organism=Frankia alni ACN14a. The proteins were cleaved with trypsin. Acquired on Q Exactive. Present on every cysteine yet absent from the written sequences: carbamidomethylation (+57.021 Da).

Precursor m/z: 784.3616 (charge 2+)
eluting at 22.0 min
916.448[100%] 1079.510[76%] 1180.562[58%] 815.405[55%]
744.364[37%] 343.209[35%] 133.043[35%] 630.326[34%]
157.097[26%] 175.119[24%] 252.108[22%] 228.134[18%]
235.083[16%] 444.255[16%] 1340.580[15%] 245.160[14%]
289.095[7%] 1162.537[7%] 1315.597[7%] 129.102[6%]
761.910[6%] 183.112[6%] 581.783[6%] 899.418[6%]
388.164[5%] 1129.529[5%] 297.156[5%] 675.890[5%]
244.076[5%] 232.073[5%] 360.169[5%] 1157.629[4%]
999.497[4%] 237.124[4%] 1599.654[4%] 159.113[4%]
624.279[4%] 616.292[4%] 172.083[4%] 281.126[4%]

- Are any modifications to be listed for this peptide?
  No, none to report.

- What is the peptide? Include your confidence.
  VGACTYTANGETPAR
Assignment confidence: firm
Lower-ranked matches: n/a

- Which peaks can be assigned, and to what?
  129.102: a(2)+ | 133.043: imm C(cam) | 157.097: b(2)+ | 175.119: y(1)+ | 228.134: b(3)+ | 232.073: internal AC | 289.095: internal GAC | 343.209: y(3)+ | 360.169: a(4)+ | 388.164: b(4)+ | 444.255: y(4)+ | 581.783: y(11)-H2O++ | 630.326: y(6)+ | 744.364: y(7)+ | 815.405: y(8)+ | 899.418: y(9)-NH3+ | 916.448: y(9)+ | 1079.510: y(10)+ | 1162.537: y(11)-H2O+ | 1180.562: y(11)+ | 1340.580: y(12)+

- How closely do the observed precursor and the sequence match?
  Error in ppm: -0.6 (calculated m/z 784.3621).

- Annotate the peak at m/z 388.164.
  Ion: b(4)+. m/z: 388.164. Corresponds to the first 4 residues (VGAC), charge 1+.

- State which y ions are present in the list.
  y1, y3, y4, y6, y7, y8, y9, y10, y11 and y12.

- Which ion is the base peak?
  m/z 916.448 represents y(9)+, namely the last 9 residues (TANGETPAR), charge 1+.